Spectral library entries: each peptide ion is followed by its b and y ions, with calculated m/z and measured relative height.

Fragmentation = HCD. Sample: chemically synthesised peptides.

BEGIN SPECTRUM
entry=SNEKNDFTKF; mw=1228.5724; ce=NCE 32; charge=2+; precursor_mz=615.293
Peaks
294.181[1.000] <y2+>,202.082[0.690] <b2+>,
688.290[0.396] <b6+>,936.406[0.341] <b8+>,
771.367[0.291] <y6+>,899.462[0.270] <y7+>,
331.125[0.263] <b3+>,835.358[0.260] <b7+>,
395.229[0.249] <y3+>,1028.505[0.230] <y8+>,
166.086[0.217] <y1+>,571.777[0.144] <y9++>,
573.263[0.132] <b5+>,514.756[0.106] <y8++>,
532.754[0.094] <b9++>,657.324[0.090] <y5+>,
459.220[0.083] <b4+>,450.235[0.054] <y7++>,
468.707[0.041] <b8++>,1064.501[0.040] <b9+>
END SPECTRUM

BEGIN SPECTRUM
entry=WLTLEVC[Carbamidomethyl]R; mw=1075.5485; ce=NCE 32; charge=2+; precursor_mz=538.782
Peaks
777.392[1.000] <y6+>,676.345[0.248] <y5+>,
890.476[0.201] <y7+>,563.261[0.190] <y4+>,
300.171[0.134] <b2+>,434.218[0.123] <y3+>,
401.218[0.048] <b3+>,175.119[0.047] <y1+>,
335.150[0.039] <y2+>,338.676[0.007] <y5++>,
514.302[0.005] <b4+>,389.200[0.005] <y6++>
END SPECTRUM

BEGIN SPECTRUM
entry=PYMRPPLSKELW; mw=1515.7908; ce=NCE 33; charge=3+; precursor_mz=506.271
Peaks
205.097[1.000] <y1+>,710.376[0.531] <y11++>,
628.845[0.358] <y10++>,318.181[0.279] <y2+>,
261.123[0.258] <b2+>,600.316[0.218] <b10++>,
535.794[0.109] <b9++>,969.540[0.099] <y8+>,
548.265[0.099] <b4+>,323.163[0.074] <b5++>,
662.351[0.065] <y5+>,855.455[0.061] <b7+>,
656.858[0.060] <b11++>,942.487[0.054] <b8+>
END SPECTRUM

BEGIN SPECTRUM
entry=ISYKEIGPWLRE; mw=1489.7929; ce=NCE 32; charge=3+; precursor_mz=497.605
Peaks
757.399[1.000] <y6+>,999.526[0.702] <y8+>,
603.325[0.620] <y4+>,870.483[0.535] <y7+>,
700.378[0.509] <y5+>,689.362[0.494] <y11++>,
564.314[0.414] <y9++>,350.692[0.357] <y5++>,
417.246[0.284] <y3+>,621.324[0.221] <b5+>,
791.430[0.159] <b7+>,645.846[0.144] <y10++>,
201.123[0.140] <b2+>,1127.621[0.139] <y9+>,
379.203[0.097] <y6++>,304.162[0.087] <y2+>,
734.408[0.028] <b6+>,492.282[0.025] <b4+>,
594.327[0.020] <b10++>,148.060[0.015] <y1+>
END SPECTRUM

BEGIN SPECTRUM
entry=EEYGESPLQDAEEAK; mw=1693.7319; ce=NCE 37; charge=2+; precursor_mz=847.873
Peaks
1000.495[1.000] <y9+>,259.092[0.907] <b2+>,
1087.527[0.571] <y10+>,547.272[0.554] <y5+>,
662.299[0.508] <y6+>,218.150[0.404] <y2+>,
790.358[0.366] <y7+>,903.442[0.271] <y8+>,
476.235[0.254] <y4+>,1273.591[0.236] <y12+>,
347.193[0.228] <y3+>,147.113[0.206] <y1+>,
783.352[0.198] <y14++>,500.751[0.181] <y9++>,
1216.569[0.078] <y11+>,1436.654[0.075] <y13+>,
479.177[0.058] <b4+>,544.267[0.035] <y10++>,
422.156[0.033] <b3+>
END SPECTRUM

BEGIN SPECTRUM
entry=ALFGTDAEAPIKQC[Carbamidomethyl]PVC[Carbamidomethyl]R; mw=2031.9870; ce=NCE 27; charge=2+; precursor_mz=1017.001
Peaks
1157.592[1.000] <y9+>,924.940[0.622] <y16++>,
1228.629[0.595] <y10+>,714.858[0.305] <y12++>,
691.301[0.185] <y5+>,531.271[0.183] <y4+>,
772.371[0.174] <y13++>,1357.672[0.174] <y11+>,
819.360[0.156] <y6+>,876.410[0.154] <b9+>,
175.119[0.145] <y1+>,851.406[0.135] <y15++>,
822.895[0.133] <y14++>,947.455[0.130] <y7+>,
1428.709[0.116] <y12+>,614.818[0.112] <y10++>,
1858.883[0.111] <b17+>,185.128[0.107] <b2+>,
805.373[0.099] <b8+>,1086.547[0.098] <b11+>,
605.293[0.091] <b6+>,1502.731[0.085] <b14+>,
335.150[0.059] <y2+>
END SPECTRUM